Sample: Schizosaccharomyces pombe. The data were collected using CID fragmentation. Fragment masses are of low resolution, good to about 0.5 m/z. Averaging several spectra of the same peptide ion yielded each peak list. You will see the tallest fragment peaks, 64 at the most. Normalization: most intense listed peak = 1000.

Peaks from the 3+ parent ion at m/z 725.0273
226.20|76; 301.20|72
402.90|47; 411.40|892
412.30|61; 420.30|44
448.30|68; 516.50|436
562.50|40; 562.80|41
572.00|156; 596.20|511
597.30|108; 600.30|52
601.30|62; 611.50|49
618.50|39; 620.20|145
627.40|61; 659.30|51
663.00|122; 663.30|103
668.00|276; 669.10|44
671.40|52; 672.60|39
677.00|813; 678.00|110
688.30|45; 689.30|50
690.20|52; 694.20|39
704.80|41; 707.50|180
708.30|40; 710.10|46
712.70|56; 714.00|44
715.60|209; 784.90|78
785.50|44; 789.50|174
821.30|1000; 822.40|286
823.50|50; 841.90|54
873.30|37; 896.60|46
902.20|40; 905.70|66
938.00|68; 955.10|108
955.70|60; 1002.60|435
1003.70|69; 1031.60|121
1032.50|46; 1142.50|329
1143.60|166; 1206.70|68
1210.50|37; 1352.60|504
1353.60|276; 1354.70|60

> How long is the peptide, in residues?
Number of residues: 20.

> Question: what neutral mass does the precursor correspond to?
Computed: 2172.060 Da. Method: (m/z − 1.00728) × 3.

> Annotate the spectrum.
{"y_6": 596.20, "y_8": 821.30, "y_8^2": 411.40, "y_10": 1031.60, "y_10^2": 516.50, "y_15^2": 784.90, "y_18^2": 955.10, "b_10": 1142.50, "b_10^2": 572.00, "b_11^2": 620.20, "b_12": 1352.60, "b_12^2": 677.00, "b_14^2": 789.50, "b_10-H2O^2": 562.80, "b_12-H2O^2": 668.00, "y_6 M+1": 597.30, "y_8 M+1": 822.40, "y_10 M+1": 1032.50, "b_10 M+1": 1143.60, "b_12 M+1": 1353.60}

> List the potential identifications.
YTVQLVEHGDPLPQPQAGSH
Match confidence: very high

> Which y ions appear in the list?
y6, y8, y10, y15 and y18.